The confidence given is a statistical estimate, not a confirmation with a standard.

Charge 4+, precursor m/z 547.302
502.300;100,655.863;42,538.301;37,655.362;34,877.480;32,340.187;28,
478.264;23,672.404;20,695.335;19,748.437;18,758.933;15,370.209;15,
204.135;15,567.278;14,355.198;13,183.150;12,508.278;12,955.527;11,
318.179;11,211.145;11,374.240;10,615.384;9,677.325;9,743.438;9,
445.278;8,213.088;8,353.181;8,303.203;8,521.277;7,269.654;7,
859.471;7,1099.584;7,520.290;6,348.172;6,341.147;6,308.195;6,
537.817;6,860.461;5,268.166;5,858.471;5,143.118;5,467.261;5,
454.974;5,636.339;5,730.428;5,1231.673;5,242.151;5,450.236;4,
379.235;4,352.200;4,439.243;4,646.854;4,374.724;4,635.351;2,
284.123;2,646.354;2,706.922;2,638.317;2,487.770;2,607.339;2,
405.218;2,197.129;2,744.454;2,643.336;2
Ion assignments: 204.135 [y2], 303.203 [y3], 374.240 [y4], 445.278 [y5], 502.300 [y6], 615.384 [y7], 308.195 [y7^2], 672.404 [y8], 743.438 [y9], 858.471 [y10], 955.527 [y11], 478.264 [y11^2], 1099.584 [y13], 655.362 [y15^2], 860.461 [y19^2], 242.151 [b2], 370.209 [b3], 467.261 [b4], 538.301 [b5], 635.351 [b6], 748.437 [b7], 877.480 [b8], 1231.673 [b12], 646.354 [y15-H2O^2], 646.854 [y15-NH3^2], 352.200 [b3-H2O], 353.181 [b3-NH3], 450.236 [b4-NH3], 520.290 [b5-H2O], 521.277 [b5-NH3], 730.428 [b7-H2O], 859.471 [b8-H2O], 183.150 [int. PL-CO], 211.145 [int. PL], 213.088 [int. PD], 268.166 [int. PLG], 284.123 [int. PDA], 340.187 [int. PLE], 341.147 [int. PDAG], 355.198 [int. PLGS], 379.235 [int. PAPL], 508.278 [int. PAPLE], 567.278 [int. PLGSPD], 655.863 [y15^2 isotope]
Leading candidate: QLQPAPLEPLGSPDAGLGAAVGK (99%)
Monoisotopic mass: 2185.1743 Da | Explained intensity: 84% | Cleavages seen: 18 of 22 | Protein match: Sorting nexin-4 (SNX4, O95219) | Location: 11-33 | Residues whose order the peaks leave open: Q1-L2, P9-L10, G11-S12, G22-K23

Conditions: Sampled organism(s): Homo sapiens. Enzyme: trypsin. Fragmentation: HCD.